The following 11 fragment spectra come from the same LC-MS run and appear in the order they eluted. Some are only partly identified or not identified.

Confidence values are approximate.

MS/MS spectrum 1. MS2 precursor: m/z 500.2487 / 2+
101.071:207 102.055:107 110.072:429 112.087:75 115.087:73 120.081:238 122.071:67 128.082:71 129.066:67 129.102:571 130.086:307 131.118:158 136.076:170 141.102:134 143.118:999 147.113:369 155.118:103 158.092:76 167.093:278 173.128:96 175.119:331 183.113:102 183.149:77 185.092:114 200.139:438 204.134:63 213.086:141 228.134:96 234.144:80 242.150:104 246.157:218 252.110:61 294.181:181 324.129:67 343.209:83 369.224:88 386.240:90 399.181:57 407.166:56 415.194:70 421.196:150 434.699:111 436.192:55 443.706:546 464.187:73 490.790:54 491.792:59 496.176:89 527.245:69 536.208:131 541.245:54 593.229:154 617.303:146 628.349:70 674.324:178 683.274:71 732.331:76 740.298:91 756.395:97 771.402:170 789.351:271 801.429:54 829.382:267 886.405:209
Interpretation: LPDGH[Carbamidomethyl]EFK
Confidence: 0.50
Other possibilities: LPDGHE[Carbamidomethyl]FK (confidence 0.20)
Too few site-determining ions to place the modification firmly.
Marked peaks under the best match: 147.113 y1, 294.181 y2, 617.303 y4, 674.324 y5, 789.351 y6, 886.405 y7, 443.706 y7 2+, 129.102 y1-H2O, 130.086 y1-NH3, 434.699 y7-H2O 2+, 183.149 a2, 464.187 int PDGH[Carbamidomethyl], 496.176 int DGH[Carbamidomethyl]E, 593.229 int PDGH[Carbamidomethyl]E, 740.298 int PDGH[Carbamidomethyl]EF, 102.055 immonium E, 110.072 immonium H, 120.081 immonium F

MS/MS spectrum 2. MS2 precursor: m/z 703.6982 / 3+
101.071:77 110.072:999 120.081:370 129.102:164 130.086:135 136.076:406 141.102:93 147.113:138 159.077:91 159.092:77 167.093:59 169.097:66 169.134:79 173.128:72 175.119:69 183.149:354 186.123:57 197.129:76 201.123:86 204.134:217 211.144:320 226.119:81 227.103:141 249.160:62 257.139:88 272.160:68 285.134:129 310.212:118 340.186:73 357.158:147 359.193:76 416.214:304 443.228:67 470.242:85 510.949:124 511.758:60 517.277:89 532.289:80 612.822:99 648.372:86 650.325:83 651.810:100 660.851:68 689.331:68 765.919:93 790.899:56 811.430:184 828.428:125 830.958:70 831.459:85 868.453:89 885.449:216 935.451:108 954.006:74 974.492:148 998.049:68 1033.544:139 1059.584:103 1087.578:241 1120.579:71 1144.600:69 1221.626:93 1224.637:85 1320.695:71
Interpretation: RPIELSDYIHPVC[Carbamidomethyl]LPD[Carbamidomethyl]K
Confidence: 0.70
Marked peaks: 147.113 y1, 416.214 y3, 689.331 y5, 885.449 y7, 443.228 y7 2+, 511.758 y8 2+, 811.430 b7, 974.492 b8, 1087.578 b9, 1224.637 b10, 612.822 b10 2+, 790.899 b13 2+, 129.102 y1-H2O, 130.086 y1-NH3, 175.119 b3-H2O 2+, 1059.584 a9, 340.186 int PIE, 357.158 int PVC[Carbamidomethyl], 470.242 int PVC[Carbamidomethyl]L, 110.072 immonium H, 136.076 immonium Y

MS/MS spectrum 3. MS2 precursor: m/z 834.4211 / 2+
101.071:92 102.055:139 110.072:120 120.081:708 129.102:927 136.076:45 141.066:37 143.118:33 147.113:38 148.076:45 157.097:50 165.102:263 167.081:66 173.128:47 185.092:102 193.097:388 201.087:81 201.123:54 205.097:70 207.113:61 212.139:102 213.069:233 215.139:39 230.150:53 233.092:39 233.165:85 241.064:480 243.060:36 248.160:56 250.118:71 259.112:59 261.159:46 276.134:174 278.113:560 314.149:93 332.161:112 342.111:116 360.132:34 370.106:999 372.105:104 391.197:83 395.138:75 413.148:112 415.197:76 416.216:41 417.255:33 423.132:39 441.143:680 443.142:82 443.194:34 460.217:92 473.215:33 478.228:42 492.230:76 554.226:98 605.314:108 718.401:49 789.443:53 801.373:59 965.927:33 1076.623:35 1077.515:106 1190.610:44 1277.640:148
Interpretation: [Carbamidomethyl]-YGISLC[Carbamidomethyl]QAILDETK
Confidence: 0.70
Marked peaks: 147.113 y1, 248.160 y2, 492.230 y4, 605.314 y5, 718.401 y6, 1077.515 y9, 1190.610 y10, 1277.640 y11, 278.113 b2, 391.197 b3, 478.228 b4, 129.102 y1-H2O, 230.150 y2-H2O, 460.217 b4-H2O, 193.097 a1, 250.118 a2, 360.132 int C[Carbamidomethyl]QA, 473.215 int LC[Carbamidomethyl]QA, 101.071 immonium Q, 102.055 immonium E, 136.076 immonium Y

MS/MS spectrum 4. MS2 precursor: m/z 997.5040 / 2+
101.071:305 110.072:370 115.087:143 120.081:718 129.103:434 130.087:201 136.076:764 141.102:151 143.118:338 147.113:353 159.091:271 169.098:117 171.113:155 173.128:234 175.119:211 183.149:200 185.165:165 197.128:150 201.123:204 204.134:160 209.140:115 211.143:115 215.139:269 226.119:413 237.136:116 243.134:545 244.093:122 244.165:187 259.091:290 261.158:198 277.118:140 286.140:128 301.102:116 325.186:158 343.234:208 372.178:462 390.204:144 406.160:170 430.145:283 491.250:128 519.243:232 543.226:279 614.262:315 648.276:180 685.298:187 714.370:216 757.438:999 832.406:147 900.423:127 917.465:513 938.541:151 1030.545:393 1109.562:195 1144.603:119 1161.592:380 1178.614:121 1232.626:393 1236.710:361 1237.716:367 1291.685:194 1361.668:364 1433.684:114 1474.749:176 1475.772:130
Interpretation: IEEFLEAMLC[Carbamidomethyl]PPRYPK via the M+1 peak
Confidence: 0.99
Modified residues: carbamidomethylation on C10
Monoisotopic mass: 1991.9849 Da
Intensity explained: 52%
Source protein: Chloride intracellular channel protein 1 (Clic1, Q9Z1Q5)
Location: 80-95
Organism: Mus musculus
Residues whose order the peaks leave open: I1-E2, P11-Y14
Marked peaks: 147.113 y1, 244.165 y2, 757.438 y6, 917.465 y7, 1030.545 y8, 1161.592 y9, 1232.626 y10, 1361.668 y11, 1474.749 y12, 243.134 b2, 372.178 b3, 519.243 b4, 832.406 b7, 129.103 y1-H2O, 130.087 y1-NH3, 390.204 y3-NH3, 215.139 a2, 491.250 a4, 259.091 int EE, 261.158 int FL, 277.118 int EF, 406.160 int EEF, 120.081 immonium F, 136.076 immonium Y

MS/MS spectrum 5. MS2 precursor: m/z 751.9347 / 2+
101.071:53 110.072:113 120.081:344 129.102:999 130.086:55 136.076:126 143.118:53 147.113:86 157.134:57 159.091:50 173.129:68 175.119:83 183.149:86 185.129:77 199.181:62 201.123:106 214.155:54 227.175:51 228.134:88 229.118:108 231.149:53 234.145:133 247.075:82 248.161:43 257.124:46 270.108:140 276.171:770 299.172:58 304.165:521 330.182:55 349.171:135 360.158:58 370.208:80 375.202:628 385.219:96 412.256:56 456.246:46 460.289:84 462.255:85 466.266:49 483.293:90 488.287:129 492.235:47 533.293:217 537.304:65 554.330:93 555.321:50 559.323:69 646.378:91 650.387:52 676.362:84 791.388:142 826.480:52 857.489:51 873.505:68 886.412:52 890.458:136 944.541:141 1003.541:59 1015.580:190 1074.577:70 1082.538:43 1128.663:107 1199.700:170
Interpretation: [Carbamidomethyl]-VFALAANLIAIDSK
Confidence: 0.70
Marked peaks: 147.113 y1, 234.145 y2, 349.171 y3, 462.255 y4, 533.293 y5, 646.378 y6, 873.505 y8, 944.541 y9, 1015.580 y10, 1128.663 y11, 1199.700 y12, 304.165 b2, 375.202 b3, 488.287 b4, 559.323 b5, 857.489 b8, 130.086 y1-NH3, 129.102 a1, 276.171 a2, 460.289 a4, 157.134 int AL-CO, 185.129 int AL, 199.181 int LI-CO, 201.123 int ID-CO, 227.175 int LI, 228.134 int NL, 229.118 int ID, 257.124 int AAN, 299.172 int ANL, 370.208 int LAAN, 412.256 int ANLI, 120.081 immonium F

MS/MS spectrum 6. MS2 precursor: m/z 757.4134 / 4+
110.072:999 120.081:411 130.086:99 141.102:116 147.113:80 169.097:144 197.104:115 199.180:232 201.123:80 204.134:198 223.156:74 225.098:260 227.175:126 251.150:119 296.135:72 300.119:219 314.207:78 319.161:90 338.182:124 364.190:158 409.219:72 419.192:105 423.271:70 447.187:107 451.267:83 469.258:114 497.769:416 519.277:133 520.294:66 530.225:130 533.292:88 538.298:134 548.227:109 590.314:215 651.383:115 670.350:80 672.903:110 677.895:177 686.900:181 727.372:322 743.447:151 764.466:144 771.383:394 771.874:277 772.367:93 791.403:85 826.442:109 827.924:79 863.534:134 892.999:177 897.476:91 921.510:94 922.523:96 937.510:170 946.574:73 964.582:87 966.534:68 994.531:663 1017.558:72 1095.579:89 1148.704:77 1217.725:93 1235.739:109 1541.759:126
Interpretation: LLSHSLLVTLASHLPSDFTPAVHASLD[Carbamidomethyl]K
Confidence: 0.65
Other possibilities: LLSHSLLVTLASHLPSDFTPAVHASLDK[Carbamidomethyl] (confidence 0.10)
Too few site-determining ions to place the modification firmly.
Marked peaks under the best match: 147.113 y1, 319.161 y2, 519.277 y4, 590.314 y5, 727.372 y6, 364.190 y6 2+, 826.442 y7, 897.476 y8, 994.531 y9, 497.769 y9 2+, 1095.579 y10, 1541.759 y14, 771.383 y14 2+, 827.924 y15 2+, 227.175 b2, 314.207 b3, 451.267 b4, 538.298 b5, 651.383 b6, 764.466 b7, 863.534 b8, 964.582 b9, 1148.704 b11, 1235.739 b12, 686.900 b13 2+, 743.447 b14 2+, 892.999 b17 2+, 966.534 b18 2+, 130.086 y1-NH3, 946.574 b9-H2O, 1217.725 b12-H2O, 677.895 b13-H2O 2+, 199.180 a2, 423.271 a4, 141.102 int PA-CO, 169.097 int PA, 197.104 int SH-CO, 201.123 int LS, 223.156 int HL-CO, 225.098 int SH, 251.150 int HL, 296.135 int ASH, 300.119 int PSD, 338.182 int LSH, 409.219 int LASH, 447.187 int PSDF, 110.072 immonium H, 120.081 immonium F

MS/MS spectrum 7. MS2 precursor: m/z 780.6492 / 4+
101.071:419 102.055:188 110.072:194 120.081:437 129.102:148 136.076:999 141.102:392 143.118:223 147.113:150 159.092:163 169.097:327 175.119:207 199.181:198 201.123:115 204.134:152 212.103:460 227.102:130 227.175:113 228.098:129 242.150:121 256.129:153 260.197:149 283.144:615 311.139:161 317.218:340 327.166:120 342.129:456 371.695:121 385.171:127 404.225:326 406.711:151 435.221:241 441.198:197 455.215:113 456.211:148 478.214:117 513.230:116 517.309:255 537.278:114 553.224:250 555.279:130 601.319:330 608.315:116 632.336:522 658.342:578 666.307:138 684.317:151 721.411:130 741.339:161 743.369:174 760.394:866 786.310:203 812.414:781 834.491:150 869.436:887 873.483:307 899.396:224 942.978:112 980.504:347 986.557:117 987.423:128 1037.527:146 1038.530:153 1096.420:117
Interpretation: APSAEVEMTAYVILAH[Carbamidomethyl]VTAQPAPNPEDLK
Confidence: 0.10
Other possibilities: APSAEVEMTAYVILAHVTAQPAPNPE[Carbamidomethyl]DLK (confidence 0.10); APSAEVEMTAYVILAHVTAQPAPNPED[Carbamidomethyl]LK (confidence 0.10)
Too few site-determining ions to place the modification firmly.
Marked peaks under the best match: 147.113 y1, 260.197 y2, 601.319 y5, 812.414 y7, 406.711 y7 2+, 980.504 y9, 169.097 b2, 256.129 b3, 327.166 b4, 456.211 b5, 555.279 b6, 684.317 b7, 129.102 y1-H2O, 666.307 b7-H2O, 141.102 a2, 342.129 int PED, 385.171 int PSAE, 435.221 int TAYV, 455.215 int PEDL, 553.224 int PNPED, 101.071 immonium Q, 102.055 immonium E, 110.072 immonium H, 136.076 immonium Y

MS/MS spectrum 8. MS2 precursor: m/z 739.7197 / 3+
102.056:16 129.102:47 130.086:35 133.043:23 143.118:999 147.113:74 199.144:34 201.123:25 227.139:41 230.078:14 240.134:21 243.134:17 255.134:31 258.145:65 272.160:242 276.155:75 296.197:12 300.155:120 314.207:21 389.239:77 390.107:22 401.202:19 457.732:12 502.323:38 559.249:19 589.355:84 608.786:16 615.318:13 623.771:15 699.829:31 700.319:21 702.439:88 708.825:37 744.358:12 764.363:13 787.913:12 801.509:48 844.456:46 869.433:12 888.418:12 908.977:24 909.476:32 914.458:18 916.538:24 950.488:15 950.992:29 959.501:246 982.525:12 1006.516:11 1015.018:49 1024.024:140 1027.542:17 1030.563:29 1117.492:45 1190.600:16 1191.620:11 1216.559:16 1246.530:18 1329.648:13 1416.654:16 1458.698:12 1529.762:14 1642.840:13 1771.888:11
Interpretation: [Carbamidomethyl]-IETELRDIC[Carbamidomethyl]NDVLSLLEK
Confidence: 0.80
Marked peaks: 147.113 y1, 276.155 y2, 389.239 y3, 502.323 y4, 589.355 y5, 702.439 y6, 801.509 y7, 916.538 y8, 1190.600 y10, 787.913 y13 2+, 844.456 y14 2+, 908.977 y15 2+, 959.501 y16 2+, 1024.024 y17 2+, 300.155 b2, 401.202 b3, 914.458 b7, 457.732 b7 2+, 1027.542 b8, 1416.654 b11, 708.825 b11 2+, 129.102 y1-H2O, 130.086 y1-NH3, 258.145 y2-H2O, 950.488 y16-H2O 2+, 950.992 y16-NH3 2+, 1015.018 y17-H2O 2+, 143.118 a1, 272.160 a2, 201.123 int LS, 230.078 int ND, 243.134 int EL, 296.197 int LSL-H2O, 314.207 int LSL, 390.107 int C[Carbamidomethyl]ND, 102.056 immonium E, 133.043 immonium C(cam), 909.476 y15 2+ iso1

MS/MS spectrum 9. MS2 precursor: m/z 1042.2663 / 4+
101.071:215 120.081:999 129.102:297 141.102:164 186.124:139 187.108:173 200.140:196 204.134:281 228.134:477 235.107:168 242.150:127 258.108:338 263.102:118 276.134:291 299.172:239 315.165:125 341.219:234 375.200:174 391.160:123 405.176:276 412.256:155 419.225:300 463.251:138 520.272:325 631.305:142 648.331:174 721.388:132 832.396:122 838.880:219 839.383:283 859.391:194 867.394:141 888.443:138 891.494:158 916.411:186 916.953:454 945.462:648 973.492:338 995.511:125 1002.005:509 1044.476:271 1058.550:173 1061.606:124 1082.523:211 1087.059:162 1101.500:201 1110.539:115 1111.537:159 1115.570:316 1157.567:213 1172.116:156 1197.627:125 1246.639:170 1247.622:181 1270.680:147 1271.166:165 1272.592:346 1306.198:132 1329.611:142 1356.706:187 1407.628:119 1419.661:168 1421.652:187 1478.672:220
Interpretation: no reliable match

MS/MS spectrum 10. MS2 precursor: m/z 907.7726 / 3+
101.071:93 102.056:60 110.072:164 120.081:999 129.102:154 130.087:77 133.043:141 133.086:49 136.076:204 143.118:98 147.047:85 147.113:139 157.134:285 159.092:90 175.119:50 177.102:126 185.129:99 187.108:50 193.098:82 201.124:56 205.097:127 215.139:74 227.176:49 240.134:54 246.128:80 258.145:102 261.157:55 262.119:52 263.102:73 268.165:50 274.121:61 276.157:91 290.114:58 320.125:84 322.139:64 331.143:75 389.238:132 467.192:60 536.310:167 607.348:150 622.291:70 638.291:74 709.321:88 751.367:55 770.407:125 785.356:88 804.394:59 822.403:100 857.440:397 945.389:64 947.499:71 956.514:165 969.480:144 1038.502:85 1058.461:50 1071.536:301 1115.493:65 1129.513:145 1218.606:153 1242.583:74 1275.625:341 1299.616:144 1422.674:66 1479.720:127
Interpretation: AIN[Deamidated]GQHSLFC[Carbamidomethyl]LGFGFDVSYAFLEK
Confidence: 0.95
Modified residues: deamidation on N3 and carbamidomethylation on C10
Monoisotopic mass: 2720.2945 Da
Precursor error: +0.5 ppm
Intensity explained: 83%
Source protein: Inter-alpha-trypsin inhibitor heavy chain H4 (ITIH4, Q3T052)
Location: 406-429
Organism: Bos taurus
Residues whose order the peaks leave open: A1-I2, N3-H6
Marked peaks: 147.113 y1, 276.157 y2, 389.238 y3, 536.310 y4, 607.348 y5, 770.407 y6, 857.440 y7, 956.514 y8, 1071.536 y9, 1218.606 y10, 1275.625 y11, 1422.674 y12, 1479.720 y13, 185.129 b2, 622.291 b6, 709.321 b7, 822.403 b8, 969.480 b9, 1129.513 b10, 1242.583 b11, 1299.616 b12, 129.102 y1-H2O, 130.087 y1-NH3, 258.145 y2-H2O, 804.394 b8-H2O, 157.134 a2, 177.102 int GF-CO, 187.108 int VS, 201.124 int SL, 205.097 int GF, 246.128 int C[Carbamidomethyl]L-CO, 261.157 int LF, 262.119 int GFG, 263.102 int FD, 274.121 int C[Carbamidomethyl]L, 320.125 int GFD, 322.139 int SYA, 331.143 int C[Carbamidomethyl]LG, 467.192 int FGFD, 101.071 immonium Q, 102.056 immonium E, 110.072 immonium H, 120.081 immonium F, 133.043 immonium C(cam), 136.076 immonium Y

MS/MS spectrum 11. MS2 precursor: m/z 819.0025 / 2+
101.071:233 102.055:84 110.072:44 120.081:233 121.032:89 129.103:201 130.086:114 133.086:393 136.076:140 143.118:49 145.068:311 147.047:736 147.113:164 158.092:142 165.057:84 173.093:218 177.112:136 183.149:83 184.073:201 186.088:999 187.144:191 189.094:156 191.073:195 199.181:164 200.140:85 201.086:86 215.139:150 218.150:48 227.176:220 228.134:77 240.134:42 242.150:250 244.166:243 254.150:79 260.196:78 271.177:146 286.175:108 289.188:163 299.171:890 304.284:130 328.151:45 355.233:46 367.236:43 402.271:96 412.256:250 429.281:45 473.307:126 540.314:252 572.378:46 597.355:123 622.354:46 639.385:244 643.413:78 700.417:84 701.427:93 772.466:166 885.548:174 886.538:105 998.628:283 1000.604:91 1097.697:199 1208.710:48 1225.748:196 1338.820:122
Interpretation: [Carbamidomethyl]-AGIIQVLLEAVAIAAK
Confidence: 0.75
Marked peaks: 147.113 y1, 218.150 y2, 289.188 y3, 402.271 y4, 473.307 y5, 572.378 y6, 643.413 y7, 772.466 y8, 885.548 y9, 998.628 y10, 1097.697 y11, 1225.748 y12, 1338.820 y13, 186.088 b2, 299.171 b3, 412.256 b4, 540.314 b5, 639.385 b6, 129.103 y1-H2O, 130.086 y1-NH3, 200.140 y2-H2O, 1208.710 y12-NH3, 622.354 b6-NH3, 101.071 a1, 158.092 a2, 271.177 a3, 173.093 int EA-CO, 199.181 int II-CO, 201.086 int EA, 227.176 int II, 228.134 int QV, 242.150 int IQ, 355.233 int IIQ, 102.055 immonium E

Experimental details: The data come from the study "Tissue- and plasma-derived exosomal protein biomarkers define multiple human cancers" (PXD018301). Species in the dataset: Homo sapiens and Mus musculus. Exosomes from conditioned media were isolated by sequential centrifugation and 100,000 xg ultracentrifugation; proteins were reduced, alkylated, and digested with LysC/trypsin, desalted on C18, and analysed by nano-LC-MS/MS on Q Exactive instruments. The sample: strain: 4T1 (breast cancer cell line); material: exosomes from cell culture supernatant; extract: sequential ultracentrifugation, tryptic digest. The enzyme used for digestion was trypsin. Method used for fragmentation: HCD.